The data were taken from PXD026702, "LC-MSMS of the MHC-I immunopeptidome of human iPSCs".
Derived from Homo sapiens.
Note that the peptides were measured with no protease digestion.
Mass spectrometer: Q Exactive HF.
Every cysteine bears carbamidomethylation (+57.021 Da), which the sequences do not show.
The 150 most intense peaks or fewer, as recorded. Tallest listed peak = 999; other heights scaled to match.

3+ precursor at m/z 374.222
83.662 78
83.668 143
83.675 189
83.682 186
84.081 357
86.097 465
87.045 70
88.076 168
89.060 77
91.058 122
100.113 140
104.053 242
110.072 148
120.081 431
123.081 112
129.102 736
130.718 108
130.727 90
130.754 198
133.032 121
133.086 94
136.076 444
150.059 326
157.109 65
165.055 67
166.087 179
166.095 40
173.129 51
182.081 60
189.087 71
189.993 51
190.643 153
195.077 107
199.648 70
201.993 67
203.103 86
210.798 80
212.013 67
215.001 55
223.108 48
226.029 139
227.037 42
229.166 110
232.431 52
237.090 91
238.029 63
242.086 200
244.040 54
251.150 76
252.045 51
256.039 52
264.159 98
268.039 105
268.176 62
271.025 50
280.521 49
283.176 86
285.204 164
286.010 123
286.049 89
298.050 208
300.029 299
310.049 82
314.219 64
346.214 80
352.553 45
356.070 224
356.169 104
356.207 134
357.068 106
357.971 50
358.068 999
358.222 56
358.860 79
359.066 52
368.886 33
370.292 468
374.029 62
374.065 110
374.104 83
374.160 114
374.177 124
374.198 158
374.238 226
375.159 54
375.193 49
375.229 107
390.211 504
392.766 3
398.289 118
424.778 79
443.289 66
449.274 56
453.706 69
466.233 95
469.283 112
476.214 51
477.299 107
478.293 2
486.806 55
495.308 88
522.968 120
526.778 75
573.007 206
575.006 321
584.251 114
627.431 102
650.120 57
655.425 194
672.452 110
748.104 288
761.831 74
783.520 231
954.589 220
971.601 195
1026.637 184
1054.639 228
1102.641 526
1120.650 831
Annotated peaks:
  1120.650 precursor+
  370.292 a3+
  86.097 imm(L/I)
  84.081 imm(K-NH3)
  150.059 y1+
  104.053 imm(M)
  783.520 b7+
  971.601 b9+
  655.425 b6+
  285.204 b2+
  190.643 b3-H2O++
  398.289 b3+
  477.299 b9-H2O++
  627.431 a6+
  466.233 y4+
  237.090 y2+
  199.648 b3++
  268.176 b2-NH3+
ID: RKISGLKTSM
Match probability: 99%
Not ruled out: none found
Calculated monoisotopic mass: 1119.6434 Da | Cleavages seen: 6 of 9 | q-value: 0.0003 | Taxon: Homo sapiens | Precursor neutral mass: 1119.644 Da